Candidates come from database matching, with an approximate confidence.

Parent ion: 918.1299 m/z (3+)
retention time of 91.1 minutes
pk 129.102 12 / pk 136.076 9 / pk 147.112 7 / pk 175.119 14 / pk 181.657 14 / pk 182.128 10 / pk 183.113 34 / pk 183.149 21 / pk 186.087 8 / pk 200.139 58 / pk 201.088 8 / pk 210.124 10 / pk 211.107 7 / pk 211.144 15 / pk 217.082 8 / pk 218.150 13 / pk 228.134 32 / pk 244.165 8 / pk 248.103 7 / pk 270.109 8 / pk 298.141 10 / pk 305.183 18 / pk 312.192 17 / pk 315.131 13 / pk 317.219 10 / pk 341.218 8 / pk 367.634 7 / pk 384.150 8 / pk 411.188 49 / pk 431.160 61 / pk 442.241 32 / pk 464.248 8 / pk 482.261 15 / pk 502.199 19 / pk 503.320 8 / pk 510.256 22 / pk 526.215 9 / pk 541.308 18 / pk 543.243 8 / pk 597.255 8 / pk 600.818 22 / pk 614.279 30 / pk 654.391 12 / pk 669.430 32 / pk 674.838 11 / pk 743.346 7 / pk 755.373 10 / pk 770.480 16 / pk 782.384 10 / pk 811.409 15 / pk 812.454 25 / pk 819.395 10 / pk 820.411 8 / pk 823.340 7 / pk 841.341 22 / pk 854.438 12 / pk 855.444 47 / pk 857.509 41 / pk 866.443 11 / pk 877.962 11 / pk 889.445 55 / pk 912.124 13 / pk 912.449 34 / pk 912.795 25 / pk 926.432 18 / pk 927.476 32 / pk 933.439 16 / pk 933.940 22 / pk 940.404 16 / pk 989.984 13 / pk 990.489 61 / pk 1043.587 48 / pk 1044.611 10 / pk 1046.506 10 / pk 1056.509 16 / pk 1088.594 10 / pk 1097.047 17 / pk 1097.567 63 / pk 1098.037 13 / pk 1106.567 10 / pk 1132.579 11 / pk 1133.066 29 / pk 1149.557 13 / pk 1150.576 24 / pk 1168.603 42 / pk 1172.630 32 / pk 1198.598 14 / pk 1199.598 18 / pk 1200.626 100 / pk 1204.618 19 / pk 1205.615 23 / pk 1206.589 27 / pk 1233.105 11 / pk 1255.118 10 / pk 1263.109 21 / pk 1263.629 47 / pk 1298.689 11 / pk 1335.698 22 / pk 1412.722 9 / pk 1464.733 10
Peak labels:
y1	147.11
y3	305.18
y4	442.24
y5	541.31
y6	654.39
y8	812.45
y9	927.48
y9^2+	464.25
y17^2+	926.43
y19^2+	1056.51
y21^2+	1149.56
y22^2+	1206.59
y23^2+	1263.11
b2	228.13
b3	341.22
y1-H2O	129.10
y20-H2O^2+	1097.05
b2-H2O	210.12
b2-NH3	211.11
b10-NH3	1150.58
b14-H2O^2+	819.40
b20-NH3^2+	1098.04
a2	200.14
p-H2O^3+	912.12
p-NH3^3+	912.45
Putative peptide: QVLNSVFLHEC(cam)QEAGLDSAIVHASK (confidence 98%)
Modifications: carbamidomethylation on C11
Elemental formula: C119H190N34O39S
Monoisotopic mass: 2751.3650 Da
Explained intensity: 24%
Bond coverage: 12 of 24
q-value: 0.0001
Protein: Methionine synthase (metH, O33259)
Residues: 562-586
Species: Mycobacterium tuberculosis
Observed mass: 2751.368 Da
Apparently also in the isolation window: ANEVEAPM(ox)ADPPTDVPITPC(cam)ELTAAK (3+, m/z 918.44): b2 186.09, y2 218.15, b3 315.13, y5 503.32, b5 543.24, b6 614.28, y8 889.45, y9 990.49, y11 1200.63

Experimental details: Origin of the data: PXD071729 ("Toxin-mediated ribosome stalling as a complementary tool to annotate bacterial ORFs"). Taxonomy: Mycobacterium tuberculosis H37Rv. Digestion of the proteins employed trypsin. For these measurements the instrument was Orbitrap Eclipse.